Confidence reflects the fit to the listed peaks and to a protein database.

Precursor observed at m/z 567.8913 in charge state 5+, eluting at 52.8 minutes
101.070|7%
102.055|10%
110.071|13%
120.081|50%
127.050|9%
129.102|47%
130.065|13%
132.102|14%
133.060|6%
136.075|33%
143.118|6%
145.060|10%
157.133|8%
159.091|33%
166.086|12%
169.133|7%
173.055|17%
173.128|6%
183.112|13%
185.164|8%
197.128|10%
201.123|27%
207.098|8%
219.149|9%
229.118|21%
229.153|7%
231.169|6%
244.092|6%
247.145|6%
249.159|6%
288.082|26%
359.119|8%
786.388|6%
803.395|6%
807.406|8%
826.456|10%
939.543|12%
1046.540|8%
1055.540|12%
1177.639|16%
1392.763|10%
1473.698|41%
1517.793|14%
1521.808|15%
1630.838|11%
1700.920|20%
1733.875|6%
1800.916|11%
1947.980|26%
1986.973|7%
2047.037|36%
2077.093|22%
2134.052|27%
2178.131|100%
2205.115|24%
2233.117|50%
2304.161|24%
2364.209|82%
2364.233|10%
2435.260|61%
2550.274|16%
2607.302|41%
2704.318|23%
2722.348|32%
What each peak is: 132.102 y1 +L, 231.169 y2 +V, 1177.639 y10, 1392.763 y12 +SK, 1521.808 y13 +E, 2077.093 y17, 2178.131 y18 +T, 2364.233 y19 +W, 2435.260 y20 +A, 2550.274 y21 +D, 2607.302 y22 +G, 2722.348 y23 +D, 229.118 b2 +LD, 2704.318 b23, 201.123 a2, 145.060 DG-CO internal, 173.055 DG internal, 219.149 FV-CO internal, 244.092 GDA internal, 247.145 FV internal, 288.082 DGD internal, 359.119 DGDA internal, 102.055 E immonium, 110.071 H immonium, 120.081 F immonium, 159.091 W immonium
Top hit: LDGDAWTNRWVESKHKSDFGKFVL
Probability: 0.99
Alternative assignments: none close
PTMs: none | Formula: C130H191N35O37 | Matched intensity: 48% | Order not shown by the fragments: N8-V11, S13-K14, H15-F22

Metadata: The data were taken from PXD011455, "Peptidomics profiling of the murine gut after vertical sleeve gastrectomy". Biological source: Mus musculus. No digest: the peptides were measured without adding a protease. These spectra were measured on Q Exactive.